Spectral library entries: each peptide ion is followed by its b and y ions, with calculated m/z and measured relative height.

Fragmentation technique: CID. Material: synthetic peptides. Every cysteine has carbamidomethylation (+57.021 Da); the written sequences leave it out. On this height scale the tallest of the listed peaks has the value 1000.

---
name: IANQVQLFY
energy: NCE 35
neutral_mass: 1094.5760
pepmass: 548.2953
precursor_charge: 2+
masses: [182.081,185.128,299.171,329.150,427.230,442.234,526.298,570.292,654.357,669.361,767.441,797.419,911.462,914.509,982.499]
heights: [442,48,11,346,158,705,905,498,820,138,385,11,152,1000,28]
assignment: ["y1","b2","b3","y2","b4","y3","b5","y4","b6","y5","b7","y6","y7","b8","y8"]

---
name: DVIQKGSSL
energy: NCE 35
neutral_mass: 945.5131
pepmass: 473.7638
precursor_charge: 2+
masses: [215.103,219.134,246.145,292.674,306.166,310.174,321.184,328.187,363.187,364.701,366.716,408.217,416.250,456.245,491.282,584.340,619.341,641.362,728.394,732.425,815.426,831.493]
heights: [397,69,1,1,7,13,1,199,35,7,1000,33,17,303,184,47,501,14,93,805,93,1]
assignment: ["b2","y2","y5 2+","b5 2+","y3","y6 2+","b6 2+","b3","y4","b7 2+","y7 2+","b8 2+","y8 2+","b4","y5","b5","y6","b6","b7","y7","b8","y8"]

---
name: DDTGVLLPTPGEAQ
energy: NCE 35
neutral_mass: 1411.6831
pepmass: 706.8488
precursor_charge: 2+
masses: [218.114,231.061,332.109,347.156,389.130,404.178,488.199,501.230,601.283,602.278,699.331,714.367,811.420,812.415,912.467,925.499,1009.520,1024.567,1066.542,1081.589,1182.636,1195.584,1266.621,1297.663]
heights: [17,7,31,9,17,14,208,604,720,193,326,500,58,1000,212,297,16,37,21,34,10,34,179,3]
assignment: ["y2","b2","b3","y3","b4","y4","b5","y5","b6","y6","y7","b7","b8","y8","b9","y9","b10","y10","b11","y11","y12","b12","b13","y13"]

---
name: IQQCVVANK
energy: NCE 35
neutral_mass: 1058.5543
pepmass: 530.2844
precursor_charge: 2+
masses: [216.134,242.150,261.156,332.193,345.684,370.208,409.713,431.261,473.742,629.308,690.360,728.376,799.413,818.419,913.456,946.477]
heights: [1,304,94,271,1,73,39,159,114,101,212,185,94,1000,53,12]
assignment: ["y4 2+","b2","y2","y3","y6 2+","b3","y7 2+","y4","y8 2+","b5","y6","b6","b7","y7","b8","y8"]

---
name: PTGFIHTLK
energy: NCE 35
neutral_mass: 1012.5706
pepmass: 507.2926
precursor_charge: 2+
masses: [147.113,199.108,256.129,260.197,306.197,327.174,361.245,377.698,403.198,408.242,434.240,458.766,498.303,516.282,611.388,653.341,754.388,758.456,815.477,867.472,916.525]
heights: [7,51,9,7,4,4,32,19,38,33,8,57,1000,15,66,41,17,27,323,73,102]
assignment: ["y1","b2","b3","y2","y5 2+","b6 2+","y3","b7 2+","b4","y7 2+","b8 2+","y8 2+","y4","b5","y5","b6","b7","y6","y7","b8","y8"]

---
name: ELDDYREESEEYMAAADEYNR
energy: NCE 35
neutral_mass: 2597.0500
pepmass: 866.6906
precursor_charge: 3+
masses: [289.162,291.138,358.161,384.170,419.688,452.225,455.207,461.201,473.188,520.727,569.238,581.268,602.259,633.760,636.251,666.780,696.295,698.281,731.301,767.332,774.817,779.813,792.352,838.369,839.339,845.333,880.851,909.406,916.370,921.395,951.889,1009.402,1040.447,1050.438,1073.923,1137.469,1155.455,1178.469,1203.510,1212.476,1266.512,1332.552,1395.555,1461.595,1558.618,1677.670,1689.658,1760.696,1831.733]
heights: [68,1,11,10,7,167,40,17,14,52,12,233,38,12,24,20,974,152,34,1000,51,508,74,837,200,582,437,536,671,43,984,302,213,52,210,37,278,76,95,271,38,14,59,5,46,1,21,4,4]
assignment: ["y2","y4 2+","b3","y6 2+","y7 2+","y3","y8 2+","b7 2+","b4","y9 2+","b9 2+","y4","y10 2+","b10 2+","b5","y11 2+","y5","b11 2+","y12 2+","y6","y13 2+","b12 2+","b6","y7","y14 2+","b13 2+","b14 2+","y8","b15 2+","b7","b16 2+","b17 2+","y9","b8","b18 2+","b9","b19 2+","y19 2+","y10","b20 2+","b10","y11","b11","y12","b12","y14","b13","b14","b15"]

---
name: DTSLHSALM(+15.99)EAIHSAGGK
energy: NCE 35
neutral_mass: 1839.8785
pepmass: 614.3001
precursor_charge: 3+
masses: [204.134,210.116,217.082,261.156,278.646,304.114,321.148,332.193,335.188,370.706,413.209,417.198,419.225,435.227,486.726,508.745,551.248,554.257,556.284,565.287,600.806,641.289,643.308,644.322,669.368,712.326,712.851,740.405,755.354,769.393,790.872,812.909,819.383,825.410,847.894,863.433,869.448,972.445,1016.483,1101.488,1129.567,1172.525,1200.604,1285.609,1287.636]
heights: [11,1,22,33,69,19,4,41,46,114,18,25,192,28,78,137,218,231,451,106,87,59,15,488,337,179,1000,135,40,169,32,469,60,148,123,13,150,52,31,45,4,89,8,54,10]
assignment: ["y2","y5 2+","b2","y3","y6 2+","b3","b6 2+","y4","y7 2+","y8 2+","b8 2+","b4","y5","y9 2+","b9 2+","y10 2+","b10 2+","b5","y6","y11 2+","y12 2+","b6","b12 2+","y13 2+","y7","b7","y14 2+","y8","b14 2+","y15 2+","b15 2+","y16 2+","b16 2+","b8","b17 2+","y17 2+","y9","b9","y10","b10","y11","b11","y12","b12","y13"]

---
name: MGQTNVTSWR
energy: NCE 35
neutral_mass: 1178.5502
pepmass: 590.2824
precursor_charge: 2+
masses: [175.119,189.069,317.128,361.198,381.698,418.175,432.222,448.230,496.251,524.762,532.218,549.278,631.287,648.346,732.334,762.389,819.367,863.437,991.496,1005.446,1048.517]
heights: [16,11,85,135,6,82,5,368,158,82,84,1000,204,327,93,384,44,506,30,39,107]
assignment: ["y1","b2","b3","y2","y6 2+","b4","y7 2+","y3","y8 2+","y9 2+","b5","y4","b6","y5","b7","y6","b8","y7","y8","b9","y9"]

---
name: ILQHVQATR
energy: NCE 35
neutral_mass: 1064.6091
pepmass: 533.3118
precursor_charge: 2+
masses: [175.119,227.175,238.135,276.167,296.184,347.204,355.234,356.198,360.214,395.732,420.228,446.256,475.262,476.770,492.293,574.331,591.361,711.390,719.420,790.457,839.448,891.505,952.532]
heights: [190,142,16,207,73,124,139,299,68,13,342,237,1000,1000,737,409,246,661,208,248,415,126,32]
assignment: ["y1","b2","y4 2+","y2","b5 2+","y3","b3","y6 2+","b6 2+","b7 2+","y7 2+","b8 2+","y4","y8 2+","b4","y5","b5","y6","b6","b7","y7","b8","y8"]

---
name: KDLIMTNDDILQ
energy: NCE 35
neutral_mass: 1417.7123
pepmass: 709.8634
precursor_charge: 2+
masses: [244.129,260.160,357.213,373.245,466.231,470.297,488.271,580.287,601.338,603.298,636.829,702.385,717.341,816.428,818.389,931.455,949.430,1046.482,1062.514,1159.566,1175.598,1272.650,1290.625]
heights: [73,148,52,30,119,44,63,337,165,99,1000,147,11,79,54,17,45,54,44,183,114,604,28]
assignment: ["b2","y2","b3","y3","b8 2+","b4","y4","b10 2+","b5","y5","b11 2+","b6","y6","b7","y7","b8","y8","b9","y9","b10","y10","b11","y11"]

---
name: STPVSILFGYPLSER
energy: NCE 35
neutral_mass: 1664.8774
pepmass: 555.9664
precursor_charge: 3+
masses: [175.119,189.087,196.100,286.140,301.169,304.162,382.701,385.208,391.194,411.211,472.240,484.745,504.278,541.287,585.324,597.830,601.330,641.346,690.880,698.408,739.406,764.394,821.415,845.477,902.498,968.484,1065.562,1081.568]
heights: [10,60,1,5,221,6,73,19,20,54,10,89,53,203,44,6,442,31,9,20,1000,23,38,14,55,8,24,1]
assignment: ["y1","b2","y3 2+","b3","y5 2+","y2","y6 2+","b4","y3","y7 2+","b5","y8 2+","y4","y9 2+","b6","y10 2+","y5","y11 2+","y12 2+","b7","y13 2+","y6","y7","b8","b9","y8","b10","y9"]

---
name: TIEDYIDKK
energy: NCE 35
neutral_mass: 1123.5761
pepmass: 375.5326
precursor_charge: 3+
masses: [195.621,215.139,252.163,275.208,333.695,344.182,390.235,391.208,459.209,503.319,512.271,622.272,666.382,735.356,781.409,850.383,910.452,978.478]
heights: [9,1000,50,628,22,37,342,271,234,193,734,117,87,15,27,128,4,1]
assignment: ["y3 2+","b2","y4 2+","y2","y5 2+","b3","y3","y6 2+","b4","y4","y8 2+","b5","y5","b6","y6","b7","y7","b8"]

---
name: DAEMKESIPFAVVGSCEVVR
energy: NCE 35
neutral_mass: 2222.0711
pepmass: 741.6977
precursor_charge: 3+
masses: [274.187,288.128,316.114,373.256,375.184,403.695,447.154,453.229,501.234,502.298,502.763,538.282,574.768,575.249,610.287,611.816,659.821,660.342,662.329,704.292,709.355,749.361,760.401,781.382,791.324,806.383,861.397,904.408,905.451,954.490,975.453,1001.461,1004.519,1054.529,1075.556,1148.529,1219.566,1222.625,1318.635,1319.678,1417.703,1474.725]
heights: [130,3,49,55,5,5,10,90,11,100,100,21,37,37,328,14,529,557,229,127,835,311,9,97,36,1000,50,293,381,20,440,12,61,5,13,27,69,3,76,40,11,3]
assignment: ["y2","b5 2+","b3","y3","y6 2+","y7 2+","b4","y8 2+","b9 2+","y4","y9 2+","y10 2+","b10 2+","b5","b11 2+","y11 2+","b12 2+","y12 2+","y5","b6","b13 2+","y6","y14 2+","b15 2+","b7","y7","b16 2+","b8","y8","y17 2+","b18 2+","b9","y9","y19 2+","y10","b10","b11","y11","b12","y12","b13","b14"]

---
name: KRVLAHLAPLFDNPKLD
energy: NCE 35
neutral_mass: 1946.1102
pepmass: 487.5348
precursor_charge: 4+
masses: [143.105,166.457,236.642,247.129,249.182,284.700,285.203,293.663,297.196,329.547,351.177,353.230,367.241,375.224,409.772,416.264,424.711,445.290,454.607,460.582,472.277,481.253,493.817,497.356,529.779,550.359,554.979,567.670,586.320,605.365,607.012,621.840,623.893,681.406,690.370,701.346,705.452,738.428,782.430,818.536,848.415,851.002,889.573,907.544,910.015,961.499,986.626,1099.710]
heights: [1,1,65,57,3,16,16,90,9,90,171,21,92,31,23,218,91,229,905,19,458,10,108,2,27,1000,1,176,183,447,24,6,634,403,66,179,4,104,1,2,20,14,4,1,2,1,1,1]
assignment: ["b2 2+","b4 3+","y4 2+","y2","b4 2+","b5 2+","b2","y5 2+","b8 3+","b9 3+","y6 2+","b6 2+","b10 3+","y3","b7 2+","b11 3+","y7 2+","b8 2+","b12 3+","y12 3+","y4","y8 2+","b9 2+","b4","y9 2+","b10 2+","y15 3+","b15 3+","y5","b16 3+","y16 3+","y11 2+","b11 2+","b12 2+","y12 2+","y6","b6","b13 2+","y14 2+","b7","y7","b15 2+","b8","b16 2+","y16 2+","y8","b9","b10"]